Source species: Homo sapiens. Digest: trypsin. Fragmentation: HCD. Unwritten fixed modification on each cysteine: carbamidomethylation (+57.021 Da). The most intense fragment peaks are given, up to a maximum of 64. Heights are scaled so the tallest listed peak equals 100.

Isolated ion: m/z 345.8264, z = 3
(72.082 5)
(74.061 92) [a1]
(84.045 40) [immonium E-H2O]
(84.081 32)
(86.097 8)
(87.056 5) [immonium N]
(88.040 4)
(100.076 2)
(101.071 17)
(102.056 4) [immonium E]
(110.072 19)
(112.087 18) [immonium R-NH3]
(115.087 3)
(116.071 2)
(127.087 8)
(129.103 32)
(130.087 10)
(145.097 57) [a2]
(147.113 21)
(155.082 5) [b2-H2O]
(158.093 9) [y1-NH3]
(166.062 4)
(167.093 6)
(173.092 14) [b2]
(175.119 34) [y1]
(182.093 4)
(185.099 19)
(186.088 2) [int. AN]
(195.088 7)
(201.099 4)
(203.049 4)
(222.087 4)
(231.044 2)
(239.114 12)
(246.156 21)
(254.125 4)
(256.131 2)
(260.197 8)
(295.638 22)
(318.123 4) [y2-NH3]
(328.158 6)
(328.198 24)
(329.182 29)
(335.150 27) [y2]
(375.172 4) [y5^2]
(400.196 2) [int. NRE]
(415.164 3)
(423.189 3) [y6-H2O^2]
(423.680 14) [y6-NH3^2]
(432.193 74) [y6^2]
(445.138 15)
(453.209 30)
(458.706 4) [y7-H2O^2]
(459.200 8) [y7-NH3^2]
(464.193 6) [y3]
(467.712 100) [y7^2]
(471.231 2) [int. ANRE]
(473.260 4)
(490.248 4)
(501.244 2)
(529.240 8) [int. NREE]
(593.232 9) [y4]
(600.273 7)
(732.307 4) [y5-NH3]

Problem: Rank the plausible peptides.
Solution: {"TANREECR": "99%"}

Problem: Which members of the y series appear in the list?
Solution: y1, y2, y3, y4, y5, y6 and y7.